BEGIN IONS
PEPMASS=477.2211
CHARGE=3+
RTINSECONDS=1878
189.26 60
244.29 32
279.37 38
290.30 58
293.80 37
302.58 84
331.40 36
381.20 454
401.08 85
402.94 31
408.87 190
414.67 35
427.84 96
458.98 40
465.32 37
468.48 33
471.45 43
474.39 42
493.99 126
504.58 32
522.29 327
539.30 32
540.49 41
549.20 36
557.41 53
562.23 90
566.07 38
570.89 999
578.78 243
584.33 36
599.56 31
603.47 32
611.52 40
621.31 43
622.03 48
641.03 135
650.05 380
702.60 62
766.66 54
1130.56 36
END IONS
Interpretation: MGTPGGEGGEPERR [99%]
Molecular formula: C56H92N20O22S | Monoisotopic mass: 1428.6416 Da | Species: Pogona vitticeps | Stretches of unproven order: G8-E10, P11-E12
Peaks accounted for: {"331.40": "y2 +RR", "557.41": "y4 +PE", "279.37": "y4^2", "401.08": "y7^2 +GGE", "465.32": "y8^2 +E", "493.99": "y9^2 +G", "522.29": "y10^2 +G", "570.89": "y11^2 +P", "381.20": "y11^3", "621.31": "y12^2 +T", "650.05": "y13^2 +G", "189.26": "b2 +MG", "290.30": "b3 +T", "540.49": "y4-17", "408.87": "y12-18^3", "641.03": "y13-18^2", "427.84": "y13-18^3", "562.23": "y11-18^2 or y11-17^2", "471.45": "prec-18^3"}

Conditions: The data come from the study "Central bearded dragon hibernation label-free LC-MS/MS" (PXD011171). Organism: Pogona vitticeps. The peptides result from digestion with trypsin. Measured on Orbitrap Fusion Lumos. Fragment masses are of low resolution, good to about 0.5 m/z.